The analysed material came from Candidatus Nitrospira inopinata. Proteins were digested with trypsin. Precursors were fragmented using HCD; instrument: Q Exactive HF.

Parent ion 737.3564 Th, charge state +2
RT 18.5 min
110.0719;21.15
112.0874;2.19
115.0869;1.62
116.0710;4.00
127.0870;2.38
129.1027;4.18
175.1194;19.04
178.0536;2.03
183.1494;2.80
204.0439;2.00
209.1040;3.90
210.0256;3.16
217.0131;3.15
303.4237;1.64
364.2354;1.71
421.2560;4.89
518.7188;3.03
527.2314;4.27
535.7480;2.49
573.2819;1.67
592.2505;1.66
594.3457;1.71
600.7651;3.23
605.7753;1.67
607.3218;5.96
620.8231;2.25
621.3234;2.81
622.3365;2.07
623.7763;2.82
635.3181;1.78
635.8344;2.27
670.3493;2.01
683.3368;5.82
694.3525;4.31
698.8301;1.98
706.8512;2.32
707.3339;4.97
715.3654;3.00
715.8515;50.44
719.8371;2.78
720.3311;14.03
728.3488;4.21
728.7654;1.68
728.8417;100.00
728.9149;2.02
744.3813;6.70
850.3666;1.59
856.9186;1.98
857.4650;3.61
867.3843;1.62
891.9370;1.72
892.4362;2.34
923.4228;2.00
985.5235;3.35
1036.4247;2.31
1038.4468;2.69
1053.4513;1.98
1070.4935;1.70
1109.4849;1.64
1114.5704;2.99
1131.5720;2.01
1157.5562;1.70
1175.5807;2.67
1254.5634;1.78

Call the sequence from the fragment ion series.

The uncharged mass of the precursor at m/z 737.3564 (2+) is 1472.698 Da.

y ladder (C-terminus first), start = water + proton (19.018):
y1 175.1194: +156.1016 = R
y3 421.2560: +246.1366 = a gap that may be F + V (this step gives no order)
y? 607.3218: +186.0658 = a gap that may be W, or A + D, or E + G (this step gives no order)
y? 744.3813: +137.0595 = H
y? 857.4650: +113.0837 = L/I
y? 985.5235: +128.0585 = Q
y? 1114.5704: +129.0469 = E
What remains between the final y ion and the whole peptide (MH+)? 359.14 = an open gap

Beginning at a proton (1.007), read the b ions from the N-terminus:
b1 204.0439: +203.0366 = C(+57.02) with the terminal +43.01
b? 867.3843: +663.3404 = an open gap
b? 1053.4513: +186.0670 = a gap that may be W, or A + D, or E + G (this step gives no order)
The whole peptide (MH+ - H2O) lies 402.24 above the last b ion, matching an open gap

Joining the ladders at b 204.0439 and y 1114.5704: 156.10 = R

What the steps support is (+43.01)-C(+57.02)REQLH{186.0670}{246.1366}R; they leave the rest open. Any L could be I.

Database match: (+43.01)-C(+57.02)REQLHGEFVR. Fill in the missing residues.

GE weighs 186.064, for the gap of 186.0670.
FV weighs 246.137, for the gap of 246.1366.
The peptide's calculated mass is 1472.694 Da.

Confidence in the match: 90%
What each peak is:
ion	m/z
Imm-H	110.0719
Imm-R-NH3	112.0874
y1	175.1194
b1	204.0439
y3	421.2560
b8-NH3^2	518.7188
b8^2	527.2314
b9-NH3^2	592.2505
b9^2	600.7651
y5	607.3218
y10^2	635.8344
precursor-H2O^2	728.3488
precursor-NH3^2	728.8417
y6	744.3813
b6-NH3	850.3666
y7	857.4650
b6	867.3843
y8	985.5235
b8-NH3	1036.4247
b8	1053.4513
y9	1114.5704